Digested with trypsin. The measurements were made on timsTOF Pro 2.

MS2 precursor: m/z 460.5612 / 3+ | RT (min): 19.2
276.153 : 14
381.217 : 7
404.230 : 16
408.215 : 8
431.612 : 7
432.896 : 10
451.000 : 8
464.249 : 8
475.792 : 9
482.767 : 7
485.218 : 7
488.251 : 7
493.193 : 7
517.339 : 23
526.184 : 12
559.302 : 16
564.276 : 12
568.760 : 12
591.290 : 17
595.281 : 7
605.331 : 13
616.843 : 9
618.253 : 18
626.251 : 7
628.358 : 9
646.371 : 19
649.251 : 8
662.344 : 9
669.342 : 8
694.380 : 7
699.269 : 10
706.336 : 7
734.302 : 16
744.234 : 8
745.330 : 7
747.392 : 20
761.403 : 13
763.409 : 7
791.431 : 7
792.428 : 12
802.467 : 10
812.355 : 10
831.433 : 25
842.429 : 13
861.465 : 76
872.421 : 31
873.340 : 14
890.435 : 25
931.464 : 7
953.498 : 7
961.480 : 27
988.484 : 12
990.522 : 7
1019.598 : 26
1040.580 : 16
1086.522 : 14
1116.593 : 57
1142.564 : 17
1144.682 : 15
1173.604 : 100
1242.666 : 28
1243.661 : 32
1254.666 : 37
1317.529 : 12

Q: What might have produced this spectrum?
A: M[Oxidation]DKVEDELKEK - 99%

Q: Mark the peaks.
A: 276.153: y2, 517.339: y4, 646.371: y5, 761.403: y6, 890.435: y7, 559.302: y9^2, 734.302: b6, 628.358: y5-H2O, 872.421: y7-H2O, 1086.522: b9-H2O